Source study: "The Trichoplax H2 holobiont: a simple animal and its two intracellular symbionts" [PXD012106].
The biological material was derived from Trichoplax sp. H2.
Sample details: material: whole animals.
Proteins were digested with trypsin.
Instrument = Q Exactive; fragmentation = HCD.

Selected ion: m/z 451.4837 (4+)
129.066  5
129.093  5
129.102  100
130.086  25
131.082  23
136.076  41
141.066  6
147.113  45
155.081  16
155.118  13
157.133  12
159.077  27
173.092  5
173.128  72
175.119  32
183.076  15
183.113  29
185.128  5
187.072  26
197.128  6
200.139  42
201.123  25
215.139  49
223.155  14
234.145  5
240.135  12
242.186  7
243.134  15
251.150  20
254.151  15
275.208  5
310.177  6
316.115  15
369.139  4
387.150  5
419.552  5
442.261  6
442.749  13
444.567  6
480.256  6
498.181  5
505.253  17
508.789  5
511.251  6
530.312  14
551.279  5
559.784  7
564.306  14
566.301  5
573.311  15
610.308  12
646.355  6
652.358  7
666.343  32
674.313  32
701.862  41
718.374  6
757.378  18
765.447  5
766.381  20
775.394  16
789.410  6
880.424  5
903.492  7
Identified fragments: {"y1-H2O": 129.102, "y1-NH3": 130.086, "a2": 131.082, "b2-H2O": 141.066, "y1": 147.113, "b2": 159.077, "b3-H2O": 254.151, "y2": 275.208, "GEE internal": 316.115, "EAGE internal": 387.150, "y11+++": 444.567, "y8++": 508.789, "y9-H2O++": 564.306, "y9++": 573.311, "y5": 646.355, "y11++": 666.343, "y12++": 701.862, "y6-H2O": 757.378, "y13++": 766.381, "y6": 775.394, "y7": 903.492}
Candidate: ASLEAGEEIKEENQKK - 99%
Molecular formula: C75H127N21O30 | Explained intensity: 41% | Bond coverage: 11 of 15 | Protein match: NADH dehydrogenase [ubiquinone] iron-sulfur protein 3, mitochondrial (TRIADDRAFT_52564, B3RJ43) | Residues: 254-269 | Precursor neutral mass: 1801.906 Da